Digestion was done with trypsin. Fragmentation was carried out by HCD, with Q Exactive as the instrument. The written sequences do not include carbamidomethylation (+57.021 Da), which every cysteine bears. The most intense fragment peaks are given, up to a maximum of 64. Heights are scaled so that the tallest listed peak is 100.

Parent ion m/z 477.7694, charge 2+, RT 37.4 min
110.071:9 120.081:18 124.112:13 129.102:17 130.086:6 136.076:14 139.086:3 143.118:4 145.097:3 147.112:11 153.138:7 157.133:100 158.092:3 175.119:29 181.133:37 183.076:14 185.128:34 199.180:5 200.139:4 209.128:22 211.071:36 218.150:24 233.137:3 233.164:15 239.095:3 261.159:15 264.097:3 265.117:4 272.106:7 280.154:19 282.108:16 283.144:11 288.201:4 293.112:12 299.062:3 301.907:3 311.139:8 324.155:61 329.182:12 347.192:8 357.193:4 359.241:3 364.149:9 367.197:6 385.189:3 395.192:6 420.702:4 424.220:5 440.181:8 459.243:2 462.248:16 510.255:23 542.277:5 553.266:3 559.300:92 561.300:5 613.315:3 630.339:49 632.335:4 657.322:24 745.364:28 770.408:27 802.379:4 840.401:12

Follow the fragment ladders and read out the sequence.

The neutral mass is 953.524 Da for the 2+ precursor at m/z 477.7694.

For the y series, read from the C-terminus and start from water plus a proton (19.018):
y1 147.112: +128.094 = K
y2 218.150: +71.038 = A
y3 347.192: +129.042 = E
y4 510.255: +163.063 = Y
y5 657.322: +147.067 = F
y6 770.408: +113.086 = L/I
Taking the last y ion from MH+ leaves 184.12 = possibly A + L/I (order not shown)

Partial sequence: <gap 184.12>LFYEAK. L = Leu or Ile.

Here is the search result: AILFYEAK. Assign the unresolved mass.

AI weighs 184.121, for the gap of 184.12.
Peptide mass: 953.522 Da (calculated).

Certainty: 99%
Assigned peaks: 147.112 = y1 +K | 218.150 = y2 +A | 347.192 = y3 +E | 510.255 = y4 +Y | 657.322 = y5 +F | 770.408 = y6 +L | 185.128 = b2 +AI | 129.102 = y1-H2O | 130.086 = y1-NH3 | 200.139 = y2-H2O | 329.182 = y3-H2O | 157.133 = a2 | 364.149 = int. YEA | 424.220 = int. LFY | 440.181 = int. FYE | 553.266 = int. LFYE | 120.081 = imm(F) | 136.076 = imm(Y)